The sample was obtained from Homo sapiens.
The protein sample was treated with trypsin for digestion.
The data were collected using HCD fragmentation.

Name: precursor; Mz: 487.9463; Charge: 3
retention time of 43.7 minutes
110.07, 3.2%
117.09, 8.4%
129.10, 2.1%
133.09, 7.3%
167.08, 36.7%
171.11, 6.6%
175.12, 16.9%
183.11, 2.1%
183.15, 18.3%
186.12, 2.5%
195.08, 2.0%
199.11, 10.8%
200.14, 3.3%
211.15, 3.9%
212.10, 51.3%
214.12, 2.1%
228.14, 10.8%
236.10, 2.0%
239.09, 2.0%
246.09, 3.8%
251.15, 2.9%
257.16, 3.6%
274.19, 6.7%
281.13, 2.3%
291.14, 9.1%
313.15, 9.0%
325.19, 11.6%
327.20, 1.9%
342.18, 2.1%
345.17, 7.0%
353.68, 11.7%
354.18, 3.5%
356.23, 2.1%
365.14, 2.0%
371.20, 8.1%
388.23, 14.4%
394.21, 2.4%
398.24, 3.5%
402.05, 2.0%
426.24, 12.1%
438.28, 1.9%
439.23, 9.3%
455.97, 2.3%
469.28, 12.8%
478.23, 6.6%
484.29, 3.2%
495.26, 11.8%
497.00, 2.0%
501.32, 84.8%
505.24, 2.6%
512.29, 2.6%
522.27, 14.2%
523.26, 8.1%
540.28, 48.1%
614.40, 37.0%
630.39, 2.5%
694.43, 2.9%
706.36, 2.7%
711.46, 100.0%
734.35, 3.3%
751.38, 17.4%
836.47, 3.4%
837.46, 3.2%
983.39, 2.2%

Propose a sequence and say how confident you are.
1. TPNLNPNPLINVR - 99%

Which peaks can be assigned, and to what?
171.11: a(2), 175.12: y(1), 183.15: PL-CO internal, 186.12: NV-CO internal, 199.11: b(2), 200.14: NL-CO internal, 211.15: PL internal, 212.10: PN internal, 214.12: NV internal, 228.14: NL internal, 257.16: y(2)-NH3, 274.19: y(2), 313.15: b(3), 325.19: PNL internal, 327.20: INV internal, 342.18: NLN internal, 356.23: y(6) 2+, 371.20: y(3)-NH3, 388.23: y(3), 398.24: a(4), 426.24: b(4), 438.28: NPLI internal, 439.23: PNLN internal, 484.29: y(4)-NH3, 501.32: y(4), 512.29: a(5), 522.27: b(5)-H2O, 523.26: b(5)-NH3, 540.28: b(5), 614.40: y(5), 694.43: y(6)-NH3, 711.46: y(6), 734.35: b(7)-NH3, 751.38: b(7)